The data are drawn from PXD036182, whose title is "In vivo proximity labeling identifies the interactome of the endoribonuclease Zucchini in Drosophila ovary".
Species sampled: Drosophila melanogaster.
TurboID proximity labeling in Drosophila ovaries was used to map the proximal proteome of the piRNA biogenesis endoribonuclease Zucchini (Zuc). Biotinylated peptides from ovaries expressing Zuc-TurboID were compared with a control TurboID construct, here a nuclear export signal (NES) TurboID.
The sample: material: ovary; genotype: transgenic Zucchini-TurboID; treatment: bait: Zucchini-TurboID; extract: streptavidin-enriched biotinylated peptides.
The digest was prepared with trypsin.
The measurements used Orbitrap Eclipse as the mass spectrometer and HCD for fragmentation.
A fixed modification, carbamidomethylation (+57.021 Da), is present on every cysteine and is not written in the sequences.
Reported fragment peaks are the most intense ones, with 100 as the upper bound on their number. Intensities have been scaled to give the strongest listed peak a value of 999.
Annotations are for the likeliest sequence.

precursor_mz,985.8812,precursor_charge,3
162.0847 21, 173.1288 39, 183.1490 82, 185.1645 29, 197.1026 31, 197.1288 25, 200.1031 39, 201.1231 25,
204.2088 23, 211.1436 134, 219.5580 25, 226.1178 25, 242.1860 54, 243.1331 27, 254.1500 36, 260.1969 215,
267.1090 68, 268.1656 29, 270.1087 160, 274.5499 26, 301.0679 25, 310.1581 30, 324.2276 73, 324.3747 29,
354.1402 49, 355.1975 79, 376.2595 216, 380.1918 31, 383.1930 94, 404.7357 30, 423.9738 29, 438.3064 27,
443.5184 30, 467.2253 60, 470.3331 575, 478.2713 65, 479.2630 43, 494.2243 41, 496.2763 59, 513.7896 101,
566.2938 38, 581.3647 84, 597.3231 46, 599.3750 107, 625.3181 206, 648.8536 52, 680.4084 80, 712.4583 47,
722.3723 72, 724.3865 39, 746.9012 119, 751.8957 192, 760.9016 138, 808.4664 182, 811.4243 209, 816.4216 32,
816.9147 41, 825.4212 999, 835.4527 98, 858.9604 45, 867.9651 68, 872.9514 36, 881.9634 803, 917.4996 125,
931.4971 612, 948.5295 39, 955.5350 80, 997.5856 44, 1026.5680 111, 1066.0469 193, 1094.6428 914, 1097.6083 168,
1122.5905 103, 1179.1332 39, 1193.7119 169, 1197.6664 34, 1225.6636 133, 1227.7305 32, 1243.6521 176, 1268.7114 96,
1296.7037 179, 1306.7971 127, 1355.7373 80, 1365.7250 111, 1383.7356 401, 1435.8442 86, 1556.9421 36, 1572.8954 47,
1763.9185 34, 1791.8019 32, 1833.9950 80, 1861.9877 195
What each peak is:
  260.1969 y2 +LK
  470.3331 y4 +PI
  599.3750 y5 +E
  712.4583 y6 +I
  997.5856 y9 +GDI
  1094.6428 y10 +P
  1193.7119 y11 +V
  1306.7971 y12 +L
  1435.8442 y13 +E
  1572.8954 y14 +H
  680.4084 b6
  808.4664 b7 +Q
  404.7357 b7++
  955.5350 b8 +F
  478.2713 b8++
  1026.5680 b9 +A
  513.7896 b9++
  1097.6083 b10 +A
  1225.6636 b11 +Q
  1296.7037 b12 +A
  648.8536 b12++
  1383.7356 b13 +S
  760.9016 b14++ +H
  825.4212 b15++ +E
  881.9634 b16++ +L
  1861.9877 b17 +V
  931.4971 b17++
  1066.0469 b20++ +PGD
  1122.5905 b21++ +I
  1179.1332 b22++ +I
  1243.6521 b23++ +E
  242.1860 y2-H2O
  581.3647 y5-H2O
  226.1178 b4-NH3++
  1365.7250 b13-H2O
  751.8957 b14-H2O++
  816.4216 b15-H2O++
  816.9147 b15-NH3++
  872.9514 b16-H2O++
  1197.6664 a11
  1268.7114 a12
  1355.7373 a13
  1833.9950 a17
  173.1288 internal VT-CO
  183.1490 internal PI-CO
  197.1288 internal VP
  200.1031 internal AQ
  201.1231 internal VT
  211.1436 internal PI
  243.1331 internal EL
  254.1500 internal VPG
  267.1090 internal HE
  270.1087 internal PGD
  324.2276 internal PIL
  354.1402 internal SHE
  380.1918 internal HEL
  383.1930 internal PGDI
  467.2253 internal SHEL
  479.2630 internal HELV
  496.2763 internal PGDII
  625.3181 internal PGDIIE
Plausible peptides: {"[Gln->pyro-Glu]-QVTRVLQFAAQASHELVPGDIIEPILK": 0.99}
Modified residues: cyclisation to pyroglutamate on the N-terminus; Precursor error: -0.4 ppm; Protein: Protein SDA1 homolog (Mys45A, Q7KKH3); Residues: 349-375; Precursor neutral mass: 2954.622 Da; Residues the ladder does not order: Q1-L6, G19-D20, P24-I25, L26-K27